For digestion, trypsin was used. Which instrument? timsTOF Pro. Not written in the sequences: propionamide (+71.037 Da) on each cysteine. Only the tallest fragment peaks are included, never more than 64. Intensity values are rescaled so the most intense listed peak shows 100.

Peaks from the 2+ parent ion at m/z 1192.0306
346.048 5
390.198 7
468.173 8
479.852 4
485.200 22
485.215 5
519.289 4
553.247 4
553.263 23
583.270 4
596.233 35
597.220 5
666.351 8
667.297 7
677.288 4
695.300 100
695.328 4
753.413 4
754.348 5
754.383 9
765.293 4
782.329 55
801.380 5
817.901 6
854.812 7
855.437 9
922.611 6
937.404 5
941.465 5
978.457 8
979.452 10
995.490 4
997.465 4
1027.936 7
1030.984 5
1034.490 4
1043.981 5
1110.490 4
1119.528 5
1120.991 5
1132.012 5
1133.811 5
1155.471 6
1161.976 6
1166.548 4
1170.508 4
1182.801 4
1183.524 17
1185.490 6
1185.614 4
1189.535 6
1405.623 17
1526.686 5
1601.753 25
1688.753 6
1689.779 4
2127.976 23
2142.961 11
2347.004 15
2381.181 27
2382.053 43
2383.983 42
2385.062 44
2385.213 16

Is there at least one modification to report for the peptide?
Yes - cyclisation to pyroglutamate on the N-terminus and oxidation on M13.

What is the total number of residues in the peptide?
22 amino acid residues.

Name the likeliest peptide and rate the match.
[-17.0265]-QGSPDQVSPVSEM[+15.9949]TSTSLYQDK (99%)

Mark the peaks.
y3 at 390.198 | b5 at 468.173 | y4 at 553.263 | b6 at 596.233 | y5 at 666.351 | b7-H2O at 677.288 | b7 at 695.300 | b8-NH3 at 765.293 | b8 at 782.329 | y14++ at 801.380 | y8 at 941.465 | b10 at 978.457 | precursor-NH3++ at 1183.524 | y10 at 1189.535 | y12 at 1405.623 | y14 at 1601.753 | y15 at 1688.753 | y19 at 2127.976